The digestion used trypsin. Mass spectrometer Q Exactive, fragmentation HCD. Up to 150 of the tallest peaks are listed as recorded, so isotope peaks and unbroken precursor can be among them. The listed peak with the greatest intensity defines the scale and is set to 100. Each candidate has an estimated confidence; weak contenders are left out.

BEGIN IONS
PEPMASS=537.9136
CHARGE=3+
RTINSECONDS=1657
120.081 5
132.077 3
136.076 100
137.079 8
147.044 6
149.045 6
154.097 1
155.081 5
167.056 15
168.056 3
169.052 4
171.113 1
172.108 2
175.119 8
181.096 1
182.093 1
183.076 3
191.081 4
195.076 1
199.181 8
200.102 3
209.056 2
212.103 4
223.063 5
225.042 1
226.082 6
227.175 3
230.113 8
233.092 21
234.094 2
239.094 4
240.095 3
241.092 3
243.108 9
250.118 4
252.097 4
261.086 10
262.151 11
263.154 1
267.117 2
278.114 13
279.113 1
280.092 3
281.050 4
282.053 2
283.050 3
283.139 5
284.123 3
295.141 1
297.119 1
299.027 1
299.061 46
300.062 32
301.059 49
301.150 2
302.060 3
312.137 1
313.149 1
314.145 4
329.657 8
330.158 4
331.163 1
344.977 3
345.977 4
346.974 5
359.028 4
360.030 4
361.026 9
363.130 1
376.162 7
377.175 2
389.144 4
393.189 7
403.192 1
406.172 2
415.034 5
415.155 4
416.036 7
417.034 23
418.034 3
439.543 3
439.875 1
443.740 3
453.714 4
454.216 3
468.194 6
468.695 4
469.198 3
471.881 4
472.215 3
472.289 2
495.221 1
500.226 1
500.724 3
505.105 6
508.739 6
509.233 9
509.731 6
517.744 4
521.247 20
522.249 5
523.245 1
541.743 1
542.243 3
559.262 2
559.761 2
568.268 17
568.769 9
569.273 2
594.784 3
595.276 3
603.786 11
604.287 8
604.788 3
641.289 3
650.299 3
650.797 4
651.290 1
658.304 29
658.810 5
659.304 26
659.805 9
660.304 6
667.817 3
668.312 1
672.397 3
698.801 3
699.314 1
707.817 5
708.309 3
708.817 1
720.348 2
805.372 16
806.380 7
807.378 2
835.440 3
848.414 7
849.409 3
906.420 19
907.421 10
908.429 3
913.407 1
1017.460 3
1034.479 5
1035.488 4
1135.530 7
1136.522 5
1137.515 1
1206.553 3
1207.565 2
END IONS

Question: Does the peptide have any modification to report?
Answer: Yes. Modification entry: dioxidation on W11.

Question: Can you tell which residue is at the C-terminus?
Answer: The residue is arginine (R).

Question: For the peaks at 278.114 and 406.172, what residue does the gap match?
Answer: They sit 128.058 apart, and that matches glutamine (Q) (residue mass 128.059).

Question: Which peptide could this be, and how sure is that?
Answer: YNQATQTFHQW[+31.9898]R (prob. 0.90)

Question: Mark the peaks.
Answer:
y1: 175.119
y2: 393.189
y3: 521.247
y4: 658.304
y4^2: 329.657
y5: 805.372
y5^2: 403.192
y6: 906.420
y6^2: 453.714
y7: 1034.479
y7^2: 517.744
y8: 1135.530
y8^2: 568.268
y9^2: 603.786
y10^2: 667.817
b2: 278.114
b3: 406.172
y2-17: 376.162
y7-17: 1017.460
y7-18^2: 508.739
y7-17^2: 509.233
y8-18^2: 559.262
y9-18^2: 594.784
y9-17^2: 595.276
b2-17: 261.086
b3-17: 389.144
a2: 250.118
internal QA-28: 172.108
internal QA: 200.102
internal TQ-18: 212.103
internal TQ: 230.113
internal NQ: 243.108
internal QAT-18: 283.139
internal QAT: 301.150
internal TQT-18: 313.149
internal NQA: 314.145
internal TQT: 331.163
imm F: 120.081
imm Y: 136.076
imm Y isotope: 137.079
y4^2 isotope: 330.158
y6^2 isotope: 454.216
y7-17^2 isotope: 509.731
y3 isotope: 522.249
y8-18^2 isotope: 559.761
y8^2 isotope: 568.769
y8^2 2nd isotope: 569.273
y9^2 isotope: 604.287
y9^2 2nd isotope: 604.788
y5 isotope: 806.380
y5 2nd isotope: 807.378
y6 isotope: 907.421
y6 2nd isotope: 908.429
y7 isotope: 1035.488

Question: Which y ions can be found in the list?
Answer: y1, y2, y3, y4, y5, y6, y7, y8, y9 and y10.

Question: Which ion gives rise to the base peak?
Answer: The peak at m/z 136.076 is assigned to imm Y, which represents the immonium ion of tyrosine.

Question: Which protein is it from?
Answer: Protein enabled homolog (ENAH, Q8N8S7), residues 70 to 81.